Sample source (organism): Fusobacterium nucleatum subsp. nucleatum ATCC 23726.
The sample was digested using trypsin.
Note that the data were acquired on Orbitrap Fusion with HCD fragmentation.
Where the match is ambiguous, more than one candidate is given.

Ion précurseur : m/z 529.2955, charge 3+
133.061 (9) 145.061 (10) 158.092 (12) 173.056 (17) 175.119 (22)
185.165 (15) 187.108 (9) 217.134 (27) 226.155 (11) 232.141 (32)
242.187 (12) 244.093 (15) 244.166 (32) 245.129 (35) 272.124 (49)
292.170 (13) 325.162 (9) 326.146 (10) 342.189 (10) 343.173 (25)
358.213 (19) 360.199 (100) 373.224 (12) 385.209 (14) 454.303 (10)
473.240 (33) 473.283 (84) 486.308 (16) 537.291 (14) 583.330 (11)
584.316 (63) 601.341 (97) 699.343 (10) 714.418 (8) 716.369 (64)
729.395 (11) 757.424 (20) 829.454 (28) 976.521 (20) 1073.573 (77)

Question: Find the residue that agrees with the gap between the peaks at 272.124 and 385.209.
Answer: The interval measures 113.085 and matches leucine or isoleucine (L/I), residue mass 113.084.

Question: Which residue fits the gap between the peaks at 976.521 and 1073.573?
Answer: Measured gap 97.052 versus residue mass 97.053: a match to proline (P).

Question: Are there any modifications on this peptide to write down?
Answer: None.

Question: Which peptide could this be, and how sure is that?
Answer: GDVIKPFLDQIQGR
Certainty: high, 99%
Next best: -

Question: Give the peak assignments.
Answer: 145.061: a(2), 158.092: y(1)-NH3, 173.056: b(2), 175.119: y(1), 217.134: internal PF-CO, 226.155: internal KP, 232.141: y(2), 242.187: internal IK, 244.093: internal DQ, 245.129: internal PF, 272.124: b(3), 342.189: y(3)-H2O, 343.173: y(3)-NH3, 358.213: internal PFL, 360.199: y(3), 373.224: internal KPF, 385.209: b(4), 473.240: internal PFLD, 473.283: y(4), 486.308: internal IKPF, 537.291: y(9)^2, 584.316: y(5)-NH3, 601.341: y(5), 699.343: y(6)-NH3, 716.369: y(6), 757.424: b(7), 829.454: y(7), 976.521: y(8), 1073.573: y(9)